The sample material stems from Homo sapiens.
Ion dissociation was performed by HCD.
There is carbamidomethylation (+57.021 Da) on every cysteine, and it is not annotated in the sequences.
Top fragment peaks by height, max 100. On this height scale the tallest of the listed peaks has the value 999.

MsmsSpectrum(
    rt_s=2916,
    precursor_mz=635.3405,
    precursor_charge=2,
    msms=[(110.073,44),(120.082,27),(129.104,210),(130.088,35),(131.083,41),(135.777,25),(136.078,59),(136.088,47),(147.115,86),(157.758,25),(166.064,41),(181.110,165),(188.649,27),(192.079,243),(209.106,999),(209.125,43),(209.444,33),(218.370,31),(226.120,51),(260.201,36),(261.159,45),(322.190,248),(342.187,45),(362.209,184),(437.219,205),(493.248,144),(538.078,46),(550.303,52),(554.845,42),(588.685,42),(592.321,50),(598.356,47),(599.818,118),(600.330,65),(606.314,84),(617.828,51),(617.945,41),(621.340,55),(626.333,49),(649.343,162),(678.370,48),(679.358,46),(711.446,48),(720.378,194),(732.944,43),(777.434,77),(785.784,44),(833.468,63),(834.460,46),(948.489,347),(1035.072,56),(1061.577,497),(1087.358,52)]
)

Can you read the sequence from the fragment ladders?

The neutral mass is 1268.666 Da for the 2+ precursor at m/z 635.3405.

y series read C-terminus first; origin at water plus a proton (19.018):
y1 147.115: +128.097 = K
y2 261.159: +114.044 = N
y3 362.209: +101.050 = T
y4 493.248: +131.039 = M
y5 592.321: +99.073 = V
y6 649.343: +57.022 = G
y7 720.378: +71.035 = A
y8 833.468: +113.090 = L/I
y9 948.489: +115.021 = D
y10 1061.577: +113.088 = L/I
From the last y ion up to MH+: 208.10 = a gap that could be A + H

b ladder, read from the N-terminal end, beginning with a proton (1.007):
b2 209.106: +208.099 = a gap that could be A + H
b3 322.190: +113.084 = L/I
b4 437.219: +115.029 = D
b5 550.303: +113.084 = L/I
b6 621.340: +71.037 = A
b7 678.370: +57.030 = G
b8 777.434: +99.064 = V

What the steps support is [208.099 Da]LDLAGVMTNK; they leave the rest open. Each L may be isoleucine.

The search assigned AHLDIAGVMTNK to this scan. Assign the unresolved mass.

AH accounts for the 208.099 gap (calc. 208.096).
Its calculated mass is 1268.655 Da, and the precursor gives 1268.666.

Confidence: confident
Ion assignments:
110.073,immonium H
129.104,y1-18
130.088,y1-17
147.115,y1
181.110,a2
209.106,b2
261.159,y2
322.190,b3
362.209,y3
437.219,b4
493.248,y4
550.303,b5
592.321,y5
599.818,y11(2+)
621.340,b6
626.333,precursor-18(2+)
649.343,y6
678.370,b7
720.378,y7
777.434,b8
833.468,y8
948.489,y9
1061.577,y10